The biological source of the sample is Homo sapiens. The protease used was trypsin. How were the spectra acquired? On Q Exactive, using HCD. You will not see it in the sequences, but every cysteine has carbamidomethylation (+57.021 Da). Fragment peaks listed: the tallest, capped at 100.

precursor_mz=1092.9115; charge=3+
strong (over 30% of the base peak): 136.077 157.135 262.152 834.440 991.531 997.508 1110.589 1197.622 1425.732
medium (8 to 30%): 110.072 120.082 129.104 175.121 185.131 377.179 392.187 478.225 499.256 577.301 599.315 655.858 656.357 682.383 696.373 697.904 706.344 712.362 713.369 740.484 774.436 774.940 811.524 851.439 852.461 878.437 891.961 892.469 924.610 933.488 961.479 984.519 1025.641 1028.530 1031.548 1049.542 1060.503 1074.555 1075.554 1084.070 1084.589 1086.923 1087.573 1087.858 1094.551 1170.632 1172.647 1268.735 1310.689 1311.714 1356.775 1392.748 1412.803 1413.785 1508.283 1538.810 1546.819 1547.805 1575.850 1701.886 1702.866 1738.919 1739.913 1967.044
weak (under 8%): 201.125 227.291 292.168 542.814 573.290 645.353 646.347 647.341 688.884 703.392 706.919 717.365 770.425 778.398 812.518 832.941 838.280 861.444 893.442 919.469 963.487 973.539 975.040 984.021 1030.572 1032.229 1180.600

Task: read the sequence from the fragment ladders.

The precursor's neutral mass is 3275.713 Da, given m/z 1092.9115 and charge 3+.

The y-ion series, read from the C-terminus, with a start of 19.018 (water plus a proton):
y1 175.121: +156.103 = R
y2 262.152: +87.031 = S
y3 377.179: +115.027 = D
y4 478.225: +101.046 = T
y5 577.301: +99.076 = V
y6 706.344: +129.043 = E
y7 834.440: +128.096 = K
y8 997.508: +163.068 = Y
y9 1110.589: +113.081 = L/I
y10 1197.622: +87.033 = S
y11 1310.689: +113.067 = L/I
y12 1425.732: +115.043 = D
y13 1538.810: +113.078 = L/I
y14 1701.886: +163.076 = Y
Going from the last y ion to the whole peptide (MH+): 1574.83 = a gap that this step does not resolve

Take a proton (1.007) as the start and read the b series from the N-terminus:
b2 185.131: +184.124 = maybe A + L/I; order not shown
b? 811.524: +626.393 = a gap that this step does not resolve
b? 924.610: +113.086 = L/I
b? 1025.641: +101.031 = T
b? 1268.735: +243.094 = maybe D + Q, or E + N, or G + W; order not shown
b? 1412.803: +144.068 = maybe G + S; order not shown
b? 1575.850: +163.047 = Y
b? 1738.919: +163.069 = Y
b? 1967.044: +228.125 = maybe D + L/I, or E + V; order not shown

From these steps alone: (184.124 Da)(626.393 Da)LT(243.094 Da)(144.068 Da)YYLDLSLYKEVTDSR. I and L are not distinguished.

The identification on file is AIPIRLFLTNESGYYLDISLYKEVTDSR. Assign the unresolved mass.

AI accounts for the 184.124 gap (calc. 184.121).
PIRLF accounts for the 626.393 gap (calc. 626.390).
NE accounts for the 243.094 gap (calc. 243.086).
SG accounts for the 144.068 gap (calc. 144.053).
Its calculated mass is 3275.708 Da, and the precursor gives 3275.713.

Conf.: almost certain
Matched peaks: y1 175.121, y2 262.152, y3 377.179, y4 478.225, y5 577.301, y6 706.344, y7 834.440, y8 997.508, y8^2 499.256, y9 1110.589, y10 1197.622, y10^2 599.315, y11 1310.689, y11^2 655.858, y12 1425.732, y12^2 713.369, y13 1538.810, y14 1701.886, y14^2 851.439, y16^2 961.479, y26^2 1546.819, b2 185.131, b7 811.524, b8 924.610, b9 1025.641, b11 1268.735, b13 1412.803, b14 1575.850, b15 1738.919, b17 1967.044, b17^2 984.021, b19^2 1084.070, b26^2 1508.283, y10-NH3 1180.600, y11-NH3^2 647.341, y18-H2O^2 1060.503, b13-H2O^2 697.904, b15-NH3^2 861.444, b18-H2O^2 1031.548, b19-NH3^2 1075.554, a2 157.135, precursor-H2O^3 1086.923, internal-IS 201.125, internal-YK 292.168, internal-YLD 392.187, internal-PIRLFL 740.484, imm. F 120.082, imm. Y 136.077, y11^2 iso1 656.357, b17^2 iso1 984.519, b15 iso1 1739.913